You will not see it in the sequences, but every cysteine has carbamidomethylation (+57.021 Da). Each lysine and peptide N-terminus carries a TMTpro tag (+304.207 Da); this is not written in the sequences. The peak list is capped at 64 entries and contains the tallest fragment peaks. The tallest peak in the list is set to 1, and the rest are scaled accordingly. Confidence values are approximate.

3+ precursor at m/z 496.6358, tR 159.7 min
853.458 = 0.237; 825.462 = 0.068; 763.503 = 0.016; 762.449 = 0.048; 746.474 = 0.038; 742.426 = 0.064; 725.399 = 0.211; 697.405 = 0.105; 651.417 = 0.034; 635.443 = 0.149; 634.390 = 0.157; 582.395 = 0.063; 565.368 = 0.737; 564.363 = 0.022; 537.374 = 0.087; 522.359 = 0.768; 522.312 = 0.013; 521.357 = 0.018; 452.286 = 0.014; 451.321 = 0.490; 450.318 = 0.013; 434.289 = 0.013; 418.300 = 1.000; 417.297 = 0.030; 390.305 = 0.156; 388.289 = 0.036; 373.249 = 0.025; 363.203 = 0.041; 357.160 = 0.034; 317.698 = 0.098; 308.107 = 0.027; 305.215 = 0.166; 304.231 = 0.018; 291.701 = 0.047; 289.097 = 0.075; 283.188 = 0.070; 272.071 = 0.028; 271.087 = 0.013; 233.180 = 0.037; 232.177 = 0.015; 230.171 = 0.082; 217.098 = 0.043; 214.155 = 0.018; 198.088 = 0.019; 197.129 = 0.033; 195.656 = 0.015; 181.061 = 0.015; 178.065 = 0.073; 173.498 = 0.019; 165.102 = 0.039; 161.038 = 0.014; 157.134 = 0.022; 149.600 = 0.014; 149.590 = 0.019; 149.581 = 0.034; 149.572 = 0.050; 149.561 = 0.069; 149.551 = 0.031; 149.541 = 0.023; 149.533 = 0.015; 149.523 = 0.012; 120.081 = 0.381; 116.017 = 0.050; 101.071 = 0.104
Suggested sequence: LFCQLAK
Assignment confidence: near certain, 99%
Mods: only the fixed ones | Formula: C56[13C]14H116N12[15N]4O16S | Calculated monoisotopic mass: 1486.8827 Da | Share of listed intensity explained: 74% | Cleavages seen: 6 of 6 | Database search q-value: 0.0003 | Precursor neutral mass: 1486.886 Da | Order not fixed by the main ion series: none
Peak assignments: 101.071 is Imm-Q, 120.081 is Imm-F, 289.097 is internal-CQ, 305.215 is intact tag, 308.107 is internal-FC, 390.305 is a1, 418.300 is b1, 451.321 is y1, 522.359 is y2, 537.374 is a2, 565.368 is b2, 635.443 is y3, 697.405 is a3, 725.399 is b3, 746.474 is y4-17, 763.503 is y4, 825.462 is a4, 853.458 is b4

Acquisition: The origin of the sample is Mus musculus. The digesting enzyme was trypsin. Spectra were acquired by HCD fragmentation; the instrument was Orbitrap Fusion.